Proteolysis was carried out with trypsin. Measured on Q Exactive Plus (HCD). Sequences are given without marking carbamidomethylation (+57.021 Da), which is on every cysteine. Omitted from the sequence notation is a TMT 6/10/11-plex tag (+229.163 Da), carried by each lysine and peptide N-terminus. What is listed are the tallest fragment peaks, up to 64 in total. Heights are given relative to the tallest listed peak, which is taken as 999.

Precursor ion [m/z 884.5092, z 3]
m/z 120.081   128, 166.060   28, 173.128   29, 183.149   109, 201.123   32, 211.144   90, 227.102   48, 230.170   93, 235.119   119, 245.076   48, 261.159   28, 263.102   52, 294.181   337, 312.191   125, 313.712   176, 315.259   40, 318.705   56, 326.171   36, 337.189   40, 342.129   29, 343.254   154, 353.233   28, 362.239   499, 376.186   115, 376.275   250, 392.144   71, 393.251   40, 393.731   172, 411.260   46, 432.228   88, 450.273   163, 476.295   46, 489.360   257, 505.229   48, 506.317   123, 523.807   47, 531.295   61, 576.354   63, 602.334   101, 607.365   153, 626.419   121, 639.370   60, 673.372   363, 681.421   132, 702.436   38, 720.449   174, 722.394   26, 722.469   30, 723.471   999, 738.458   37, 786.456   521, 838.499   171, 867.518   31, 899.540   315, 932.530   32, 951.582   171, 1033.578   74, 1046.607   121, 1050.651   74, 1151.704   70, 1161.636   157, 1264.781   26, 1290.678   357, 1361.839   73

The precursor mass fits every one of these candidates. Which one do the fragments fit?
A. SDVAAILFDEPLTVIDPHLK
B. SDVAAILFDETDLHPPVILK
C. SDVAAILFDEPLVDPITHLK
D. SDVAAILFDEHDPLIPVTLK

The answer is A. Per candidate, the matched b and y ions number 24 for A, 13 for B, 18 for C and 13 for D.

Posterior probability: 0.99
Annotated peaks: y4 (723.47), b6 (786.46), y4++ (362.24), b5 (673.37), b10 (1290.68), int PLT-H2O (294.18), b7 (899.54), y2 (489.36), y1 (376.28), y3++ (313.71), y5 (838.50), y6 (951.58), b9 (1161.64), y10++ (681.42), imm F (120.08), int PLT (312.19), y3 (626.42), b8 (1046.61), int PH (235.12), int LFD (376.19), int PL-CO (183.15), b4 (602.33), tag ion (230.17), int PL (211.14), b2 (432.23), y7 (1050.65), y10 (1361.84), int FDE (392.14), y8 (1151.70), y8++ (576.35), b3 (531.30), int PLTVID (639.37), int FD (263.10), int EP (227.10), int LFDE (505.23), int DE (245.08), y6++ (476.30), int PLTV (411.26), int IDP (326.17), int TV (201.12), int DEP (342.13), int TV-CO (173.13), int LF (261.16), y9 (1264.78)